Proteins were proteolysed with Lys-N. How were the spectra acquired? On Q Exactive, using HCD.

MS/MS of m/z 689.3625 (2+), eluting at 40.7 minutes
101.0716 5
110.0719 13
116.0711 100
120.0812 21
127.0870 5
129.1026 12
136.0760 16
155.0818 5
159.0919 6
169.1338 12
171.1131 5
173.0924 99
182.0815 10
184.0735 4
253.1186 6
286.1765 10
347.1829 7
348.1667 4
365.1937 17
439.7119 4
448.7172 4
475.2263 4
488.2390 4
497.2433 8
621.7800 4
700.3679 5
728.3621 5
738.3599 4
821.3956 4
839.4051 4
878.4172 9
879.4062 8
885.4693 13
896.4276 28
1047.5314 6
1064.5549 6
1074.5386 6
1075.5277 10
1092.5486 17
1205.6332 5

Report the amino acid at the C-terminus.
Proline, written P.

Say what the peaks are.
ion	m/z
a1	101.0716
immonium H	110.0719
y1	116.0711
immonium F	120.0812
y2-H2O	155.0818
internal-LG	171.1131
y2	173.0924
y3	286.1765
b3-H2O	347.1829
b3-NH3	348.1667
b3	365.1937
b8-H2O++	439.7119
b8++	448.7172
b9-H2O++	488.2390
b9++	497.2433
b6	738.3599
b7-H2O	821.3956
b7	839.4051
b8-H2O	878.4172
b8-NH3	879.4062
b8	896.4276
a10	1064.5549
b10-H2O	1074.5386
b10-NH3	1075.5277
b10	1092.5486
b11	1205.6332

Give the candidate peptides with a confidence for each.
QVHPEFTGPVLGP - 99%

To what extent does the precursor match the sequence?
m/z (calc) = 689.3617; error = +1.2 ppm.